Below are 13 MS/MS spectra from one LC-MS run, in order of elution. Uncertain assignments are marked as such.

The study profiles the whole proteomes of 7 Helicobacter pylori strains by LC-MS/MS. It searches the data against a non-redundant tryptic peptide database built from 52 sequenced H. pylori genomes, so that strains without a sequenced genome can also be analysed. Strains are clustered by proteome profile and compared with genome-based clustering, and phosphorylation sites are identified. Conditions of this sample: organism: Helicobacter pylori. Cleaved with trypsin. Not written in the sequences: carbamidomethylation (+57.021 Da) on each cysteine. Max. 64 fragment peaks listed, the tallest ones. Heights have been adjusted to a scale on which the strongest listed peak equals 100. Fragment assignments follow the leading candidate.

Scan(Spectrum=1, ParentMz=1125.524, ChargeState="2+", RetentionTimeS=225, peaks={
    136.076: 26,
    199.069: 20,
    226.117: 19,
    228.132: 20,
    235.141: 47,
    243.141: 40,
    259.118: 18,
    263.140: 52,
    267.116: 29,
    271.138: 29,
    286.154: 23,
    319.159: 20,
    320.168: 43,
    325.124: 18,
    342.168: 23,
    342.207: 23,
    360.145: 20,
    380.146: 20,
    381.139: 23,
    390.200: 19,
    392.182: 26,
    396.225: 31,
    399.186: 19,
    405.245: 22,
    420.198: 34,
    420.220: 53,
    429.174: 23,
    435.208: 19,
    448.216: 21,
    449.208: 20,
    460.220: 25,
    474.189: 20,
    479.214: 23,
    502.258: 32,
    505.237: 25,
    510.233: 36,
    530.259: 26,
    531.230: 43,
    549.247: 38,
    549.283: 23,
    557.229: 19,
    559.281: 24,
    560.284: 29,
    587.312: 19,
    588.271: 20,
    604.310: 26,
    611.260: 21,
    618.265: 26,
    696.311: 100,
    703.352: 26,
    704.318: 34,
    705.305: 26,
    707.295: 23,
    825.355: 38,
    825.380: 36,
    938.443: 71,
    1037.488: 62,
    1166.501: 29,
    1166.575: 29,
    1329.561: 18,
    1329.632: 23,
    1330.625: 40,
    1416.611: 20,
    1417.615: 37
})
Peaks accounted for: y_3 +GDK 319.159 | y_5 +ET 549.247 | y_6 +F 696.311 | y_7 +E 825.355 | y_8 +L 938.443 | y_10 +EV 1166.575 | y_11 +Y 1329.632 | b_2 +VY 263.140 | b_6 604.310 | b_5-NH3 530.259 | a_2 235.141 | internal NGV 271.138 | internal SYE 380.146 | internal LEF 390.200 | internal YEV 392.182 | internal YGLN 448.216 | internal SYEV 479.214 | imm(Y) 136.076
Best match: VYGLNGVMSYEVLEFETGDK (90%)

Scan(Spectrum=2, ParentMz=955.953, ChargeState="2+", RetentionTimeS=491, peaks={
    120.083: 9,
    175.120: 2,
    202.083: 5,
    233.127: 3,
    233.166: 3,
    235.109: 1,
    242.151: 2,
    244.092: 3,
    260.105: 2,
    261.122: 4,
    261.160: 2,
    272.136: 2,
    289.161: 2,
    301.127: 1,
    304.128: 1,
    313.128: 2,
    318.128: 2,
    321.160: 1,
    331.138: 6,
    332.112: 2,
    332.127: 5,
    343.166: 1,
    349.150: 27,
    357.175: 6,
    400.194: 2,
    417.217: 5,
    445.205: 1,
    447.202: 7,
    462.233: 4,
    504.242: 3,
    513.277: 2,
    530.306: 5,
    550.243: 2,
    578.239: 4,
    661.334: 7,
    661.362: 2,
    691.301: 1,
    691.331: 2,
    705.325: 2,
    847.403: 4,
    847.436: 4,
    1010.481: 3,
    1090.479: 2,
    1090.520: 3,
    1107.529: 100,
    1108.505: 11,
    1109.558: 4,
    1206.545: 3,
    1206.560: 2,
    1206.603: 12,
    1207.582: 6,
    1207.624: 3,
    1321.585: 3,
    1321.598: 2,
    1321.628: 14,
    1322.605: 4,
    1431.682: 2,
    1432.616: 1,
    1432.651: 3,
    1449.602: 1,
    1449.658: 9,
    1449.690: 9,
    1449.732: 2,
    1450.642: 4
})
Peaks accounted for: y_1 +R 175.120 | y_2 +N 289.161 | y_3 +Q 417.217 | y_4 +L 530.306 | y_5 +M 661.334 | y_6 +W 847.436 | y_7 +Y 1010.481 | y_8 +P 1107.529 | y_9 +V 1206.603 | y_10 +D 1321.628 | y_11 +Q 1449.690 | b_2 +NS 202.083 | b_3 +F 349.150 | b_4 +L 462.233 | b_6 +QD 705.325 | y_2-NH3 272.136 | y_3-NH3 400.194 | y_4-NH3 513.277 | y_8-NH3 1090.520 | y_11-H2O 1431.682 | y_11-NH3 1432.651 | b_3-H2O 331.138 | b_3-NH3 332.127 | b_4-NH3 445.205 | a_3 321.160 | internal PY-CO 233.127 | internal FL-CO 233.166 | internal SF 235.109 | internal LQ 242.151 | internal QD 244.092 | internal PY 261.122 | internal FL 261.160 | internal WM 318.128 | internal LQD 357.175 | internal PYW 447.202 | internal FLQD 504.242 | internal PYWM 578.239 | imm(F) 120.083
Best match: NSFLQDVPYWMLQNR (99%)

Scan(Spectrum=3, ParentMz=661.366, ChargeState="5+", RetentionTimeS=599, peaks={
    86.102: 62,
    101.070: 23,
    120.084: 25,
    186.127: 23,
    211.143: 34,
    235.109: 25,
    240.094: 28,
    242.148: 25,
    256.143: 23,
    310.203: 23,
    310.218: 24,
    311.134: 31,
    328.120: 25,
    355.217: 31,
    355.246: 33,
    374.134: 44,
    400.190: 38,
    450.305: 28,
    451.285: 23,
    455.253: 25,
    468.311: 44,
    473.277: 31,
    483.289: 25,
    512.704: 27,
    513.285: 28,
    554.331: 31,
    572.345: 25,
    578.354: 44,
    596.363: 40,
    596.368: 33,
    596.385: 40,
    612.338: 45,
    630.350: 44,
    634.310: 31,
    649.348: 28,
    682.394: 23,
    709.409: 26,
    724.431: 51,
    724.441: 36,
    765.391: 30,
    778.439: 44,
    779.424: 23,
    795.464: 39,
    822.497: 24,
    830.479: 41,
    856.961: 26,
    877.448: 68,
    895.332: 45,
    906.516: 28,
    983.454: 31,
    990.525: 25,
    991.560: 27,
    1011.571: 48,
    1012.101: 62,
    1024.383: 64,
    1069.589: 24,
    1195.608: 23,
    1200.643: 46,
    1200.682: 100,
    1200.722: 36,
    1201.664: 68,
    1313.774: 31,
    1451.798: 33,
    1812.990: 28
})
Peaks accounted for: y_6 649.348 | y_8 +LD 877.448 | y_9 +I 990.525 | y_11 +PI 1200.682 | y_12 +L 1313.774 | y_16 2+ 906.516 | y_18 2+ +PI 1011.571 | b_2 +QI 242.148 | b_4 +LI 468.311 | b_5 +Q 596.385 | b_6 +Q 724.431 | b_7 +A 795.464 | b_4-H2O 450.305 | b_4-NH3 451.285 | b_5-H2O 578.354 | b_7-NH3 778.439 | a_1 101.070 | internal LIQQ 483.289 | internal PIVYV 572.345
Best match: QILIQQALGSNDPIVYVHLPIILDETSGKK (90%)

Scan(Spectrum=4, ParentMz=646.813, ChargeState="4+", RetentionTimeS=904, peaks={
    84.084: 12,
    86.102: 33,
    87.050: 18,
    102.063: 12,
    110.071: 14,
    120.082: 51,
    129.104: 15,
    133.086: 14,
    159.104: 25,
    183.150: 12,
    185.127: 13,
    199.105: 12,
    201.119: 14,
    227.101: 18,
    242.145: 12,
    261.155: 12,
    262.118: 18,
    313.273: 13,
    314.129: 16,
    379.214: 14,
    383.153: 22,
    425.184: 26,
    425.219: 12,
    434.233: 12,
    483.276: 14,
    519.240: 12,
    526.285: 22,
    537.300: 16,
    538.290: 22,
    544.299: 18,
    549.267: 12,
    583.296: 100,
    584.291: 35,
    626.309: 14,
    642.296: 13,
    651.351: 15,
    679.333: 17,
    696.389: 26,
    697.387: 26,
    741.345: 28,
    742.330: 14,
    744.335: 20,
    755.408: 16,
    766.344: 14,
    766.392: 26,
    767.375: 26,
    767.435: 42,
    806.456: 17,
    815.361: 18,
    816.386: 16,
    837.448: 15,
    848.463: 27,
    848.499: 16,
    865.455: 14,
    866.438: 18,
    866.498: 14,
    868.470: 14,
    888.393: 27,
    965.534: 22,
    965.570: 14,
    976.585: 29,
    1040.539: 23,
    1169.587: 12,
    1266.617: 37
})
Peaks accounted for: y_3 +GFR 379.214 | y_4 +F 526.285 | y_5 +G 583.296 | y_6 +L 696.389 | y_7 +A 767.435 | y_8 +V 866.498 | y_10 +SS 1040.539 | y_11 +E 1169.587 | b_2 +LQ 242.145 | b_6 744.335 | b_7 +A 815.361 | internal GFG 262.118 | imm(F) 120.082
Best match: LQLNDCALNFEPESSVALGFGFR (99%)

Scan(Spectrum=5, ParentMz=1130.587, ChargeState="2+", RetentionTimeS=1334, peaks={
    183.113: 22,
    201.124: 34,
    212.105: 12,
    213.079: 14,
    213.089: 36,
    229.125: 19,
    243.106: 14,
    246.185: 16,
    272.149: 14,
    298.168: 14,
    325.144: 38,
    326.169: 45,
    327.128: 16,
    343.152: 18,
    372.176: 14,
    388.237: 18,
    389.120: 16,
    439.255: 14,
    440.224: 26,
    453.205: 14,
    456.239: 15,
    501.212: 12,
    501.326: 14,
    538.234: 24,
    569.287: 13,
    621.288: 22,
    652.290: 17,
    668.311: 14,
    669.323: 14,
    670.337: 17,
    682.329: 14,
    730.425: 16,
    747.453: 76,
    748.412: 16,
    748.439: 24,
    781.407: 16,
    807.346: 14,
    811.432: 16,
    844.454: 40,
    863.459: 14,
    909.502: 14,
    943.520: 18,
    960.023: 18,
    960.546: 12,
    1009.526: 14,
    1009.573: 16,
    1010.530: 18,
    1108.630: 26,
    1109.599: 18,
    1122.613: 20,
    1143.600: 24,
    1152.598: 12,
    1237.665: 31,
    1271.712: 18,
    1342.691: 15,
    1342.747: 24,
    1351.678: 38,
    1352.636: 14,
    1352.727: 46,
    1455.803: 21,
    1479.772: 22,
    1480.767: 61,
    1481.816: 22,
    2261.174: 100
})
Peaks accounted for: y_3 +VNR 388.237 | y_4 +I 501.326 | y_6 +FV 747.453 | y_8 +FD 1009.573 | y_9 +V 1108.630 | y_10 +E 1237.665 | y_12 +KD 1480.767 | b_4 440.224 | b_10 1152.598 | y_6-NH3 730.425 | y_7-H2O 844.454 | b_3-H2O 325.144 | a_2 201.124
Best match: EVNPNIIKDEVFDFVIVNR (40%) / EVNPDIIKNEVFDFVIVNR (15%)

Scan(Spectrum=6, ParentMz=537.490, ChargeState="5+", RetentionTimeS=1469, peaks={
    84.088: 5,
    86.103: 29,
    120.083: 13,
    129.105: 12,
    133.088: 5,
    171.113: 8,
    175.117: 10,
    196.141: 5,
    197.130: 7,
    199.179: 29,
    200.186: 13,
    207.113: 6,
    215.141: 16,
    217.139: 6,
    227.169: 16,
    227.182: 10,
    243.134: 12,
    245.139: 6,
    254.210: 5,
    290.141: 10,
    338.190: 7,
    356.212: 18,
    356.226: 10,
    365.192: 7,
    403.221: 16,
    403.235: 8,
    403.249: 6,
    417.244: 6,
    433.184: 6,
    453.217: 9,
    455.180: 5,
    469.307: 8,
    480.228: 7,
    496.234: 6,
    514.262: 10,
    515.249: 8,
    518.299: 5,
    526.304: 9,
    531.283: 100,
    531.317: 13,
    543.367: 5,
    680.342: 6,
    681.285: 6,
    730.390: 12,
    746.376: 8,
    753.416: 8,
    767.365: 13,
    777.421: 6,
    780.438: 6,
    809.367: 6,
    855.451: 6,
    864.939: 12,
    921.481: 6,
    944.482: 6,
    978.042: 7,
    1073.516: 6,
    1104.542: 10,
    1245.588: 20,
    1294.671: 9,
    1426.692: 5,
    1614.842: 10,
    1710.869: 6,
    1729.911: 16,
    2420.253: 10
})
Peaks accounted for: y_1 +R 175.117 | y_2 +D 290.141 | y_3 +L 403.235 | y_4 +Q 531.283 | y_6 2+ +PT 365.192 | b_2 +LL 227.169 | b_3 +E 356.212 | b_4 +L 469.307 | b_17 2+ 978.042 | y_4-NH3 514.262 | b_15-NH3 1710.869 | b_15-H2O 2+ 855.451 | a_2 199.179 | internal PFSFSD 681.285 | imm(F) 120.083
Best match: LLELLKPFSFSDLSHLNPTQLDR (90%)

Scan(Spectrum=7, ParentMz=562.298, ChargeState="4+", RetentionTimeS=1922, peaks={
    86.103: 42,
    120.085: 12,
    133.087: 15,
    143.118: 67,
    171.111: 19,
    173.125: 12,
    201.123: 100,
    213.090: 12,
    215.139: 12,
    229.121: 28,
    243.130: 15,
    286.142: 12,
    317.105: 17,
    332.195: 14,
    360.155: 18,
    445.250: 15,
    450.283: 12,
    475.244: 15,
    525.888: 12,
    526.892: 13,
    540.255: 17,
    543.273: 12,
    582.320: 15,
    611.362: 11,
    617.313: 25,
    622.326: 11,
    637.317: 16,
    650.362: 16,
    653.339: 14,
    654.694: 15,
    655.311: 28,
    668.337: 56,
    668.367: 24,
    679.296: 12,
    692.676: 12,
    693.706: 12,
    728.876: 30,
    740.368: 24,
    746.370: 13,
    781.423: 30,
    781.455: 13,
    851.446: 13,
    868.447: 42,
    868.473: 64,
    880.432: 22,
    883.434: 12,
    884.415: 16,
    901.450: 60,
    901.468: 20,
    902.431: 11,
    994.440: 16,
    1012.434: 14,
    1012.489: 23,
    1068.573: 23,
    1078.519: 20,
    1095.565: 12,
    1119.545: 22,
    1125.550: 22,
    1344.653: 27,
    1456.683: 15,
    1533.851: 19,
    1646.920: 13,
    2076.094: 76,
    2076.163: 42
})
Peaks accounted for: y_3 +FRK 450.283 | y_5 +SM 668.367 | y_7 +SL 868.473 | y_9 +SI 1068.573 | y_14 1646.920 | y_18 2076.094 | b_2 +GI 171.111 | b_3 +D 286.142 | y_7-NH3 851.446 | b_15-NH3 2+ 781.423 | a_2 143.118
Best match: GIDSNLIHSLQSISLSMFRK (90%)

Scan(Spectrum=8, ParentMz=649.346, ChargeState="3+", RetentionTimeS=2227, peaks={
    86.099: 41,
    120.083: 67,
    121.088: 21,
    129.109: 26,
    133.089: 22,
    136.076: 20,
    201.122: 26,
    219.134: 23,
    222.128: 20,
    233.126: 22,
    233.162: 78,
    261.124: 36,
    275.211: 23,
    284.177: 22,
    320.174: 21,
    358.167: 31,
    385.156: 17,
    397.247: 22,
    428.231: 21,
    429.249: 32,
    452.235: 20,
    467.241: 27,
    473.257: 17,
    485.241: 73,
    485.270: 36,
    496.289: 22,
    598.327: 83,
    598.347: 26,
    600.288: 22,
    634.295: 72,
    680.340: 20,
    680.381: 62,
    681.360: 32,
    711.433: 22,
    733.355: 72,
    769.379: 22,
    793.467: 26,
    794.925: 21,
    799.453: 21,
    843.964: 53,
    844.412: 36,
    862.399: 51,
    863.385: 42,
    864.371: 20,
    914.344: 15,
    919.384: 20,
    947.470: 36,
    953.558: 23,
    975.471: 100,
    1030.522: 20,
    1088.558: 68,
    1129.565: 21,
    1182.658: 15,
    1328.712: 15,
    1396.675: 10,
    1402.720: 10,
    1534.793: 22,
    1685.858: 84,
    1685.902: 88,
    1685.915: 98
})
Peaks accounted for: y_2 +HK 284.177 | y_4 +GS 428.231 | y_5 +G 485.241 | y_6 +L 598.327 | y_9 +ELL 953.558 | y_12 +FEV 1328.712 | y_14 2+ +PY 794.925 | y_15 +P 1685.902 | y_5-H2O 467.241 | a_2 233.162 | internal PPYFEV 733.355 | imm(L/I) 86.099 | imm(F) 120.083 | imm(Y) 136.076
Best match: FLPPYFEVELLLGGSHK (99%)

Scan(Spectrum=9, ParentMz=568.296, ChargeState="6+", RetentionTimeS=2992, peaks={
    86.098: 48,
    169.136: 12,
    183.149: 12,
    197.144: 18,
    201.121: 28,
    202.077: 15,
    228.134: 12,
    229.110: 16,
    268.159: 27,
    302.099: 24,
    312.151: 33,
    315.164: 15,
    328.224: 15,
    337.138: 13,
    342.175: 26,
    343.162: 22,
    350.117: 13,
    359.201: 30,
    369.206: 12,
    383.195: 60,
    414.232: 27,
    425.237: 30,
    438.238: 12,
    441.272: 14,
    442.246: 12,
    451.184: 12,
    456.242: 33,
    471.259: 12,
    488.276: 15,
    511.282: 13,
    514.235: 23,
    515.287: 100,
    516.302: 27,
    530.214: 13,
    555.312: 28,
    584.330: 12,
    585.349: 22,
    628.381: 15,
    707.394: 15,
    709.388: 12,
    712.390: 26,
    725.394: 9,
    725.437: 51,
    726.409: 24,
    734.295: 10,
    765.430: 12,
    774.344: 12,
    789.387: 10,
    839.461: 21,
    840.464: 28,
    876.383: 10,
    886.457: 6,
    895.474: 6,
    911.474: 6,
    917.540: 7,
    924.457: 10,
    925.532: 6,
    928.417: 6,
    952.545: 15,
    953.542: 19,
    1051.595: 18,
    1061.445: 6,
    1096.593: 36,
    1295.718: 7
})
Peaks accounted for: y_3 +PSR 359.201 | y_5 +GV 515.287 | y_6 +L 628.381 | y_7 +P 725.437 | y_8 +N 839.461 | y_9 +L 952.545 | y_10 +V 1051.595 | b_5 471.259 | b_6 +I 584.330 | y_3-NH3 342.175 | internal PVD 312.151 | internal SNI 315.164 | internal IVSN 414.232 | internal PVDI 425.237 | imm(L/I) 86.098
Best match: GIVSNIVPVADMPYTADGEPVDIVLNPLGVPSR (90%)

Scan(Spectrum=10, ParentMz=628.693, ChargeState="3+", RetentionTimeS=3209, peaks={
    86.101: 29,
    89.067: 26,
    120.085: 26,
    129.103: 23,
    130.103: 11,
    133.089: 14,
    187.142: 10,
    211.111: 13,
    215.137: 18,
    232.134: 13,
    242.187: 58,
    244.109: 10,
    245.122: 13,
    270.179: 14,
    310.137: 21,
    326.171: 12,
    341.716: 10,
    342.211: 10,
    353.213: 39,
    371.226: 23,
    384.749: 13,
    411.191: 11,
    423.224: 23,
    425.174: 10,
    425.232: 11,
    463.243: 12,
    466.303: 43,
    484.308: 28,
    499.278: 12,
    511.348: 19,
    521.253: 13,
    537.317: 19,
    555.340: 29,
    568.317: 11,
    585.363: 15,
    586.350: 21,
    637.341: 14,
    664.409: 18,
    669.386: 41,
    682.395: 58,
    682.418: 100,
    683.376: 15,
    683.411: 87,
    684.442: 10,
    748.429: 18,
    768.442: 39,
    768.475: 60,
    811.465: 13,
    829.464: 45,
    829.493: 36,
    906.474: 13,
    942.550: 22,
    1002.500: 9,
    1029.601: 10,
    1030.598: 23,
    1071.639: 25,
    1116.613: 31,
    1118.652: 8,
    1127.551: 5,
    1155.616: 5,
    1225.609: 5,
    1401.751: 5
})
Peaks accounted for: y_10 1116.613 | y_12 +VW 1401.751 | b_7 768.475 | b_7 2+ 384.749 | b_10 2+ +DLI 555.340 | y_1-H2O 129.103 | b_4-NH3 353.213 | b_5-NH3 466.303 | b_14-NH3 2+ 768.442 | prec 2+ 942.550
Best match: KAGILVWDLITEVNGKK (60%)

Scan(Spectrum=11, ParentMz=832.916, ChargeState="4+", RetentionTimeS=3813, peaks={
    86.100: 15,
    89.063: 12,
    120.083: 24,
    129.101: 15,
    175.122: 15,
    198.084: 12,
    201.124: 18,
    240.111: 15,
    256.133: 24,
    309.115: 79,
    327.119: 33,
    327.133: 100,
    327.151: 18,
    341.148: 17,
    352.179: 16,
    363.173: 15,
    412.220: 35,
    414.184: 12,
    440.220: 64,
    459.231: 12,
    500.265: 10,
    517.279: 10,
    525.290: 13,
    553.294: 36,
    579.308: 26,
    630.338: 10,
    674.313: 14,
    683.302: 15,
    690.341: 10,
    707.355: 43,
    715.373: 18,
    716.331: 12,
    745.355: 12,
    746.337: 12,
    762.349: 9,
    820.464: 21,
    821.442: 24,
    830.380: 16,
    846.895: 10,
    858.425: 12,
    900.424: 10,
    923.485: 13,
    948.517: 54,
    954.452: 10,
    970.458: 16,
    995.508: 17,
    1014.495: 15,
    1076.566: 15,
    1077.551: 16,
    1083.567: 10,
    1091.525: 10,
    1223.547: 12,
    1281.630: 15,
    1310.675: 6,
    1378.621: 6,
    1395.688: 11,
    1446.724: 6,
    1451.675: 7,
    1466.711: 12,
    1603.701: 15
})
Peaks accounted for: y_1 +R 175.122 | y_5 579.308 | y_6 +Q 707.355 | y_7 +L 820.464 | y_8 +Q 948.517 | y_9 +Q 1076.566 | y_12 +DGF 1395.688 | y_13 +A 1466.711 | b_3 +[-17.0265]-QSQ 327.133 | b_4 +I 440.220 | b_5 +I 553.294 | y_6-NH3 690.341 | b_3-H2O 309.115 | a_4 412.220 | internal SL 201.124 | internal DPQ 341.148 | internal FQQL 517.279 | imm(F) 120.083
Best match: [-17.0265]-QSQIILPASLFNDPQLNADGFQQLQTTTTR (90%)

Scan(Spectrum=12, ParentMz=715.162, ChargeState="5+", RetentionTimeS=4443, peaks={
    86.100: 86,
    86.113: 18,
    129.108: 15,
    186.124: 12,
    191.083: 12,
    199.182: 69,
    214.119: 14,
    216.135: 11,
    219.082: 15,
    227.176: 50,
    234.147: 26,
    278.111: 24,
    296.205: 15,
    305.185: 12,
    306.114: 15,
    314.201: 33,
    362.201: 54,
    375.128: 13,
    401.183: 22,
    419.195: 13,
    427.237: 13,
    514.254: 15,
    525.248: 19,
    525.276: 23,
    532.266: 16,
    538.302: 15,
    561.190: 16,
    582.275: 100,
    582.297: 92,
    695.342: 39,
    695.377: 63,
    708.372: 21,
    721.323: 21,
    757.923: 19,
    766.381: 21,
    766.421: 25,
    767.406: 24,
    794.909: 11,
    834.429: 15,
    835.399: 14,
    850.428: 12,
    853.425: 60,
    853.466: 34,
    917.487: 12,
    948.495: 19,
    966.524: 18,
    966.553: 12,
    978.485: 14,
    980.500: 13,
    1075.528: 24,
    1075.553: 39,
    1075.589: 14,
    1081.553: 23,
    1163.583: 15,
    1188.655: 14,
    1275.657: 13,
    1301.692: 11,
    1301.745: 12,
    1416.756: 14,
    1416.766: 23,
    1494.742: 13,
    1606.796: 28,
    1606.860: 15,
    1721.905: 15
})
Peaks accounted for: y_2 +SK 234.147 | y_3 +A 305.185 | y_4 +G 362.201 | y_5 +Y 525.276 | y_6 +G 582.297 | y_7 +L 695.377 | y_8 +A 766.421 | y_9 +S 853.425 | y_10 +L 966.524 | y_11 +D 1081.553 | y_24 3+ 853.466 | b_2 +II 227.176 | b_16 1606.796 | y_2-H2O 216.135 | y_11-H2O 2+ 532.266 | b_4-H2O 427.237 | b_7-H2O 708.372 | b_16-H2O 2+ 794.909 | a_2 199.182 | internal SMS 306.114 | imm(L/I) 86.100
Best match: IISMSPPSSGGTHLIQILNVMENADLSALGYGASK (90%)

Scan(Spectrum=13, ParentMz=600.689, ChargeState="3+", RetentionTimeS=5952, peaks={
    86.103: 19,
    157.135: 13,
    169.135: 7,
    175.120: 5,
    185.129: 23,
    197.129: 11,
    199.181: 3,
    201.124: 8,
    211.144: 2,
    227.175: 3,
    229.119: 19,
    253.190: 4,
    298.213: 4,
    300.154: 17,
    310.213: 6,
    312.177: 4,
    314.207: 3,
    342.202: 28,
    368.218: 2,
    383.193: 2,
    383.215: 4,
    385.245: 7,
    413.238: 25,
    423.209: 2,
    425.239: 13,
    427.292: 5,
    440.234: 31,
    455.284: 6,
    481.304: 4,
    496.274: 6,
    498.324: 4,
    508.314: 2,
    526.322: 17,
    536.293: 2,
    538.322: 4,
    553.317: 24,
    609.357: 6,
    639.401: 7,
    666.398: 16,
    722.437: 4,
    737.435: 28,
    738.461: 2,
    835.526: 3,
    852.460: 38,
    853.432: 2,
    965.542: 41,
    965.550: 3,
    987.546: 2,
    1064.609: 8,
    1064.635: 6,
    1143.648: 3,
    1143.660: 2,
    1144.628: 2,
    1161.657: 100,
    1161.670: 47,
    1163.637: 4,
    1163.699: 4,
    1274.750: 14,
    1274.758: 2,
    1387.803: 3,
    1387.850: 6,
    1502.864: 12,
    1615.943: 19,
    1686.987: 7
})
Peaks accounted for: y_1 +R 175.120 | y_2 +H 312.177 | y_3 +A 383.215 | y_4 +G 440.234 | y_5 +L 553.317 | y_6 +L 666.398 | y_7 +A 737.435 | y_8 +D 852.460 | y_9 +I 965.550 | y_10 +V 1064.609 | y_11 +P 1161.670 | y_12 +L 1274.758 | y_13 +L 1387.850 | y_14 +D 1502.864 | y_15 +L 1615.943 | y_16 +A 1686.987 | b_2 +IA 185.129 | b_3 +L 298.213 | b_4 +D 413.238 | b_5 +L 526.322 | b_6 +L 639.401 | b_8 +PV 835.526 | y_4-NH3 423.209 | y_5-NH3 536.293 | y_11-H2O 1143.660 | y_11-NH3 1144.628 | b_5-H2O 508.314 | a_2 157.135 | a_4 385.245 | a_5 498.324 | internal PV 197.129 | internal LL-CO 199.181 | internal LD-CO 201.124 | internal LP 211.144 | internal LL 227.175 | internal LD 229.119 | internal ALD 300.154 | internal LPV 310.213 | internal LDL 342.202 | internal PVID 425.239 | internal LDLL 455.284 | internal PVIDA 496.274 | internal PVIDAL 609.357
Best match: IALDLLPVIDALLGAHR (99%)